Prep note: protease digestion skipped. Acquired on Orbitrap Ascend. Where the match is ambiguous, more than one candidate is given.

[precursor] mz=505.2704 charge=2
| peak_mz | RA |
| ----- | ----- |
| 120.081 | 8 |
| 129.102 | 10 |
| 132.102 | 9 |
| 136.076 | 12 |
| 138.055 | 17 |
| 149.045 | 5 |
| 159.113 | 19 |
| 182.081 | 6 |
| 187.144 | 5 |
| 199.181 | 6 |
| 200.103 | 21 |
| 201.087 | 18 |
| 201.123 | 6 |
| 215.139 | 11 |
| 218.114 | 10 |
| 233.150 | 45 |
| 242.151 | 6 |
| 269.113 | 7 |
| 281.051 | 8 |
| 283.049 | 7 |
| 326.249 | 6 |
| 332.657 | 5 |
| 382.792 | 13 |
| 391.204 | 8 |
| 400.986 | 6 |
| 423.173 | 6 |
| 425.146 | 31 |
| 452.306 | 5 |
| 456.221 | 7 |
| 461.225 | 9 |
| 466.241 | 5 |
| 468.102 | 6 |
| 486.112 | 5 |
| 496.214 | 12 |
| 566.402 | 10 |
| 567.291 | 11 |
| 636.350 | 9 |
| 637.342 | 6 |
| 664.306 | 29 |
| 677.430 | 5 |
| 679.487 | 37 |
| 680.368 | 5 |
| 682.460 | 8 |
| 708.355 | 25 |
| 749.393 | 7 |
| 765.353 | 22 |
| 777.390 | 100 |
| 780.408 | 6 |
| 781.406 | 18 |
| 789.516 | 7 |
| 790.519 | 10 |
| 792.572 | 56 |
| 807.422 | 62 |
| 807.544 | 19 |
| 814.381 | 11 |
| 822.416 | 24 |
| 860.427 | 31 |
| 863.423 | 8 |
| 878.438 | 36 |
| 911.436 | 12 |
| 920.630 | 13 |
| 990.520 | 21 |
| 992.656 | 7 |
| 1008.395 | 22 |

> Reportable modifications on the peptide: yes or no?
The answer is no.

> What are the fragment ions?
  132.102 y(1)+
  215.139 y(2)-H2O+
  233.150 y(2)+
  332.657 b(6)++
  496.214 b(4)+
  664.306 b(6)+
  749.393 a(7)+
  777.390 b(7)+
  860.427 b(8)-H2O+
  863.423 y(8)-H2O+
  878.438 b(8)+

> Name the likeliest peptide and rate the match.
KHDDPALTL (secure, 99%)
Looks chimeric with: KPKVIIIQA/2 at m/z 505.34, with y(2)+ 218.114, b(5)+ 566.402, b(6)+ 679.487, b(7)+ 792.572, b(8)+ 920.630